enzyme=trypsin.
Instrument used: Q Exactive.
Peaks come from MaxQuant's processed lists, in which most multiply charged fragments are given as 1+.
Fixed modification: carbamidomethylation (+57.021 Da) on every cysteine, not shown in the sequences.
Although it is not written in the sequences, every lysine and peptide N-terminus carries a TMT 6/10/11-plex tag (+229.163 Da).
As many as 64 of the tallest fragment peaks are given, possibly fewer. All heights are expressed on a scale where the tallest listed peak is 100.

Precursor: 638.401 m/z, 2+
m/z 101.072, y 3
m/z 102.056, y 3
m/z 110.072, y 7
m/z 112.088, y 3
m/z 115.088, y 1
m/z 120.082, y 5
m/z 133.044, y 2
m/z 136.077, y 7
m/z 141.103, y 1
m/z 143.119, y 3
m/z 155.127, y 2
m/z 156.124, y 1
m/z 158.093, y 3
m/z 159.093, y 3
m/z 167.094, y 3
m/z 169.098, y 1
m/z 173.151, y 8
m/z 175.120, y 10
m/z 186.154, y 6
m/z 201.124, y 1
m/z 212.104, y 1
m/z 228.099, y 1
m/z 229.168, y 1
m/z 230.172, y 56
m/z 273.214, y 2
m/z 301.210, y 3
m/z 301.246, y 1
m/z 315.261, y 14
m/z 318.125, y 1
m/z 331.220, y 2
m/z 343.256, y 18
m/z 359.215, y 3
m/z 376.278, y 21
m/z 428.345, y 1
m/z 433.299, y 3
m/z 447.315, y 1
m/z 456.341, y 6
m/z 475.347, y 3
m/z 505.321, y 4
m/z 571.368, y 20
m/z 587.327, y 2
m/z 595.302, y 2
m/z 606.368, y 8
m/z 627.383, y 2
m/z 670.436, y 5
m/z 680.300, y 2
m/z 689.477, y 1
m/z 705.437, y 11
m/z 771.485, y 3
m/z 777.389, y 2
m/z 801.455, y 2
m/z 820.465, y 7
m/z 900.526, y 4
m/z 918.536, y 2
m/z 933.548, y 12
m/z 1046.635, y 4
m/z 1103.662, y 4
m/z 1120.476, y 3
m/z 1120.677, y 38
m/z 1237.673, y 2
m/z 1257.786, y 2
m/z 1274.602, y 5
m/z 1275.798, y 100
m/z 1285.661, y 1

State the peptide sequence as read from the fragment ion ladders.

The neutral mass calculated from the precursor m/z 638.401 and charge 2+ is 1274.787 Da.

y-ion series, C-terminus onward, starting at 19.018 (water plus a proton):
y1 376.278: +357.260 = K(+229.16)
y2 505.321: +129.043 = E
y3 606.368: +101.047 = T
y4 705.437: +99.069 = V
y5 820.465: +115.028 = D
y6 933.548: +113.083 = L/I
What remains between the final y ion and the whole peptide (MH+)? 342.25 = L/I with the terminal +229.16

Reading the b ions from the N-terminus, with a proton (1.007) as the start:
b1 343.256: +342.249 = L/I with the terminal +229.16
b2 456.341: +113.085 = L/I
b3 571.368: +115.027 = D
b4 670.436: +99.068 = V
b5 771.485: +101.049 = T
b6 900.526: +129.041 = E
The gap from the last b ion to the whole peptide (MH+, less water) is 357.26, which corresponds to K(+229.16)

So the match is IIDVTEK, and its mass works out to 1274.785 Da. The mass differences alone cannot distinguish L from I.

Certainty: confident, 99%
Matched peaks:
- 102.056: E immonium
- 230.172: cleaved tag
- 315.261: a1
- 343.256: b1
- 376.278: y1
- 428.345: a2
- 456.341: b2
- 505.321: y2
- 571.368: b3
- 606.368: y3
- 670.436: b4
- 705.437: y4
- 771.485: b5
- 820.465: y5
- 900.526: b6
- 933.548: y6
- 1275.798: prec